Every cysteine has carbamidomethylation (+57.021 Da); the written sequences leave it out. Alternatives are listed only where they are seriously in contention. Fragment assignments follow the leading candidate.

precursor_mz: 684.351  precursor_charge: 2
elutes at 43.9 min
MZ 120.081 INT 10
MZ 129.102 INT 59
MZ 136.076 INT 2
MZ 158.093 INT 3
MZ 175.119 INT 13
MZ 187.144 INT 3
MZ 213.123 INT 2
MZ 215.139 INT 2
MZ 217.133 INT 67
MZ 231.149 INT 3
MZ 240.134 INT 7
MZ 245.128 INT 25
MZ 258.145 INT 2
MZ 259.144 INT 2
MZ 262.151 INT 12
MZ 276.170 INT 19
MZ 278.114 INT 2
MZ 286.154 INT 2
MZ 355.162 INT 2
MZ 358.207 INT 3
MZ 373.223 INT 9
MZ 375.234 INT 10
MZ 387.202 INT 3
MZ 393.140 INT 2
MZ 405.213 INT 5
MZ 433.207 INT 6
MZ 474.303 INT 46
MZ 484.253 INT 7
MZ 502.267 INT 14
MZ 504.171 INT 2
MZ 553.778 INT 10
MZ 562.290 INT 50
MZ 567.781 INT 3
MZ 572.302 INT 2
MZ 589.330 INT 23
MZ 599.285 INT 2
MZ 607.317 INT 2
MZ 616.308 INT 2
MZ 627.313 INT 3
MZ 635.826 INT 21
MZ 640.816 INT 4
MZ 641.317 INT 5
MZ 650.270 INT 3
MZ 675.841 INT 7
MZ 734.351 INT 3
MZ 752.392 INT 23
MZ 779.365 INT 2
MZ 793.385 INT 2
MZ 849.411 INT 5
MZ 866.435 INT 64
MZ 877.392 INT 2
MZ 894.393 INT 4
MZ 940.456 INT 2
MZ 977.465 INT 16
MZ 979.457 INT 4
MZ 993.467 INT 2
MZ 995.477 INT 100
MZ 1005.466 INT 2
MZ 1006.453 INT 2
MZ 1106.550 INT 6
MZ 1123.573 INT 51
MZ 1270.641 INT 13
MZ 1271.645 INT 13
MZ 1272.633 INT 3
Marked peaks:
- 995.477: y8
- 217.133: a2
- 866.435: y7
- 1123.573: y9
- 562.290: y9++
- 474.303: y4
- 245.128: b2
- 752.392: y6
- 589.330: y5
- 635.826: y10++
- 276.170: internal FK
- 977.465: y8-H2O
- 502.267: b4
- 175.119: y1
- 1271.645: y10 iso1
- 1270.641: y10
- 262.151: y2
- 375.234: y3
- 553.778: b9++
- 120.081: imm F
- 373.223: b3
- 675.841: parent-NH3++
- 484.253: b4-H2O
- 240.134: internal KE-H2O
- 1106.550: b9
- 849.411: y7-NH3
- 405.213: internal FKE
- 894.393: b7
- 627.313: y10-NH3++
- 387.202: internal FKE-H2O
- 158.093: y1-NH3
- 358.207: y3-NH3
- 616.308: b5
- 136.076: imm Y
- 393.140: internal NYD
- 572.302: y5-NH3
- 599.285: b5-NH3
- 779.365: b6
- 278.114: internal NY
- 258.145: internal KE
- 993.467: b8
Proposed sequence: PFKENYDVLSR 99%
Modifications: none
Chemical formula: C62H94N16O19
Monoisotopic mass: 1366.6881 Da
Order not shown by the fragments: none

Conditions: Species of origin: Homo sapiens. The spectra were recorded with HCD fragmentation.